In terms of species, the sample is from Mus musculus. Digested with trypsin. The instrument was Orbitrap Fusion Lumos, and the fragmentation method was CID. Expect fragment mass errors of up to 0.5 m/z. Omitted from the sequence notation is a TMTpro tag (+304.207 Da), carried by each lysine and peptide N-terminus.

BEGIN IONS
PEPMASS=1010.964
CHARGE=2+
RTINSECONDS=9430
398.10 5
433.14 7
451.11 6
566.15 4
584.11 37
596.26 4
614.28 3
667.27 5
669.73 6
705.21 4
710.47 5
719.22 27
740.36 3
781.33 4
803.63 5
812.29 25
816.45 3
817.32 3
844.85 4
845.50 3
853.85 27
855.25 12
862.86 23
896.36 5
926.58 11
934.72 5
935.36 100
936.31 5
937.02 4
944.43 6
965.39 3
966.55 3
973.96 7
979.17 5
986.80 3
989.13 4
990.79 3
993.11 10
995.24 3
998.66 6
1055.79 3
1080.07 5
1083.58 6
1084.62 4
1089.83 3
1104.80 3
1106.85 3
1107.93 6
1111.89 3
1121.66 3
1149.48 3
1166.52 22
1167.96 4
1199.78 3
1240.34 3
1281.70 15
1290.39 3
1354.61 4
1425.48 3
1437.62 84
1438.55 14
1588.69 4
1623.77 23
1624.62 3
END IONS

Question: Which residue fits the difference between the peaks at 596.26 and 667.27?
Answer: The spacing of 71.01 matches alanine (A), whose residue mass is 71.04.

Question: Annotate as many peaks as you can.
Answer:
mz,ion
398.10,y3 +TYD
584.11,y4 +W
740.36,y6 +GV
855.25,y7 +D
1354.61,y12
1425.48,y13 +A
1588.69,y14 +Y
433.14,b1 +Q
596.26,b2 +Y
667.27,b3 +A
781.33,b4 +N
896.36,b5 +D
1166.52,b8 +NGV
1281.70,b9 +D
1437.62,b11 +GV
1623.77,b12 +W
566.15,y4-H2O
1149.48,b8-NH3
1438.55,b11 isotope
1624.62,b12 isotope

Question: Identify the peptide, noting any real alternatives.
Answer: QYANDNGVDGVWTYD
Match probability: 0.99
Close rivals: -

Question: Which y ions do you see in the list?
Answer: y3, y4, y6, y7, y12, y13 and y14.